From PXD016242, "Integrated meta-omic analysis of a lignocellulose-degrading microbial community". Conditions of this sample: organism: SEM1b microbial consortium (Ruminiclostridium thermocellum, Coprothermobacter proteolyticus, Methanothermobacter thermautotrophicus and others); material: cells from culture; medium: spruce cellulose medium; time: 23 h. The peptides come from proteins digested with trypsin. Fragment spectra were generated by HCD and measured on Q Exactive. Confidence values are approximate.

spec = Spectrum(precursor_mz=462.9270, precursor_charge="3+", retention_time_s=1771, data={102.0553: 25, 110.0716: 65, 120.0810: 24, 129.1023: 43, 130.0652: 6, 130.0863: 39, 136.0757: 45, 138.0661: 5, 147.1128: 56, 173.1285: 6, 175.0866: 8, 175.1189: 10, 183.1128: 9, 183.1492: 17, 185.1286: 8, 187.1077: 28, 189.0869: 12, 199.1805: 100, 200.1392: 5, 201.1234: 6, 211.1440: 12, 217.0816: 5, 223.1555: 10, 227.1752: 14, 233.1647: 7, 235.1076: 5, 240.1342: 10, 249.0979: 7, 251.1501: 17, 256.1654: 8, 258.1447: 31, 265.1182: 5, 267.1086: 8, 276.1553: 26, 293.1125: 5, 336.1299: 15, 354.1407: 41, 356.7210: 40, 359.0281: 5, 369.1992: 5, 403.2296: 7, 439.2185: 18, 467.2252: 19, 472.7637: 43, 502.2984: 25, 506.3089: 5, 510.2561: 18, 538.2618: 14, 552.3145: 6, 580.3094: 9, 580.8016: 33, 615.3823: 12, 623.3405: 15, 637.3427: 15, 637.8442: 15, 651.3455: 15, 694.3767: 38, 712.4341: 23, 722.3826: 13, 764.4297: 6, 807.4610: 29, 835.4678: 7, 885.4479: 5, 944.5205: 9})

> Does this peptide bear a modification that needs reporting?
The answer is no.

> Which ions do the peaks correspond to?
y1 +K (147.1128), y2 +E (276.1553), y3 +Y (439.2185), y4 +A (510.2561), y5 +L (623.3405), y6 +A (694.3767), y7 +L (807.4610), y8 +H (944.5205), y8++ (472.7637), y10++ +SE (580.8016), y11++ +L (637.3427), b2 +LL (227.1752), b5 +SEH (580.3094), b7 +LA (764.4297), y1-H2O (129.1023), y1-NH3 (130.0863), y2-H2O (258.1447), a2 (199.1805), a5 (552.3145), int. LS-CO (173.1285), int. LS-H2O (183.1128), int. LA (185.1286), int. SE-CO (189.0869), int. LS (201.1234), int. SE (217.0816), int. HL-CO (223.1555), int. AY (235.1076), int. EH-H2O (249.0979), int. HL (251.1501), int. ALA (256.1654), int. YE-CO (265.1182), int. EH (267.1086), int. YE (293.1125), int. SEH-H2O (336.1299), int. SEH (354.1407), int. LSEH (467.2252), immonium E (102.0553), immonium H (110.0716), immonium Y (136.0757), y11++ 13C (637.8442)

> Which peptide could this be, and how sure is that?
LLSEHLALAYEK, probability 0.99
Further peaks fit a co-eluting peptide: DVPLVVER [z=2] - y1 (175.1189), y3 (403.2296), y4 (502.2984), y5 (615.3823), y6 (712.4341)